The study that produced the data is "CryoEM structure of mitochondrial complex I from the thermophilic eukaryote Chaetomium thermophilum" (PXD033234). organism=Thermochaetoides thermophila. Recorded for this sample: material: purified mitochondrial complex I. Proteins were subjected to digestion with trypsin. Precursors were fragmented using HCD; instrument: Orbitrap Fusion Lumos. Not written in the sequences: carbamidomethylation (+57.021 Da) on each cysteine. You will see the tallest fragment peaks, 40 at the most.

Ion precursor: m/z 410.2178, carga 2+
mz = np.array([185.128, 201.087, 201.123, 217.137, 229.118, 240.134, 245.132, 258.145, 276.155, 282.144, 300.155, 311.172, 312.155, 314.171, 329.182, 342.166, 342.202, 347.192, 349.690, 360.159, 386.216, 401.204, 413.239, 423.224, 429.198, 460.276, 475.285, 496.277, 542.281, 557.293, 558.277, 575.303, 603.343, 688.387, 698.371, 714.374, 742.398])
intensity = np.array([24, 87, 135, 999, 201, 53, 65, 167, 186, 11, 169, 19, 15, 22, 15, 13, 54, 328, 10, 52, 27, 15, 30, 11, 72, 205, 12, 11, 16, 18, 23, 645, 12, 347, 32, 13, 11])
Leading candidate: MIDIAEK - 0.99
Mods: none; Monoisotopic mass: 818.4208 Da; Precursor mass error: +0.3 ppm; Share of listed intensity explained: 93%; Cleavages seen: 5 of 6; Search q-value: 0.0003; Protein's organism: Chaetomium thermophilum; Observed mass: 818.421 Da; Order not shown by the fragments: E6-K7
Ions assigned: {"276.16": "y2", "347.19": "y3", "460.28": "y4", "575.30": "y5", "688.39": "y6", "245.13": "b2", "360.16": "b3", "258.15": "y2-H2O", "329.18": "y3-H2O", "557.29": "y5-H2O", "558.28": "y5-NH3", "217.14": "a2", "185.13": "internal IA", "201.09": "internal AE", "201.12": "internal ID-CO", "229.12": "internal ID", "300.16": "internal DIA", "314.17": "internal IAE", "342.20": "internal IDI", "413.24": "internal IDIA", "429.20": "internal DIAE"}